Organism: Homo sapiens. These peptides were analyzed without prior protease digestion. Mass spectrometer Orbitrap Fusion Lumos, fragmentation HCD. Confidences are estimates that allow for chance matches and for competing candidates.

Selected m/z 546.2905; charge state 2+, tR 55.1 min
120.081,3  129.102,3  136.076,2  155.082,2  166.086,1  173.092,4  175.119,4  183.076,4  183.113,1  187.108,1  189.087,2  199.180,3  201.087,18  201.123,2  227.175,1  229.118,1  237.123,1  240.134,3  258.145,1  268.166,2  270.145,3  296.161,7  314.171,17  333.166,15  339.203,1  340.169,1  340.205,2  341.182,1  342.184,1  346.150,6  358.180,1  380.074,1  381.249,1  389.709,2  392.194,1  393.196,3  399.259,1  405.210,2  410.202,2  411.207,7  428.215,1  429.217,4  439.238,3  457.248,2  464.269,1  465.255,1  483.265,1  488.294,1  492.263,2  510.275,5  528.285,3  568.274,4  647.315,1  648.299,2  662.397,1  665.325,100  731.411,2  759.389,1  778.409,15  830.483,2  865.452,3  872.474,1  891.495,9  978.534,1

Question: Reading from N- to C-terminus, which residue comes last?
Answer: That is arginine (R).

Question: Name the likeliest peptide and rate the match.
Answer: EALLPYTER - 99%

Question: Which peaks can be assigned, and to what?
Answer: [(665.325, "y5"), (201.087, "b2"), (314.171, "b3"), (778.409, "y6"), (333.166, "y5^2"), (891.495, "y7"), (296.161, "b3-H2O"), (173.092, "a2"), (183.076, "b2-H2O"), (175.119, "y1"), (568.274, "y4"), (199.180, "internal-LL-CO"), (648.299, "y5-NH3"), (405.210, "y3"), (136.076, "imm(Y)"), (389.709, "y6^2"), (227.175, "internal-LL"), (647.315, "y5-H2O")]

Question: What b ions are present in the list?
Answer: b2 and b3.

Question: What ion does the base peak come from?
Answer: m/z 665.325 is labelled y5, which refers to the last 5 residues (PYTER), charge 1+.

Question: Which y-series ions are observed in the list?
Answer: y1, y3, y4, y5, y6 and y7.

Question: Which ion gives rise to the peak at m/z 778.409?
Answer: It is y6 at m/z 778.409: the last 6 residues (LPYTER), charge 1+.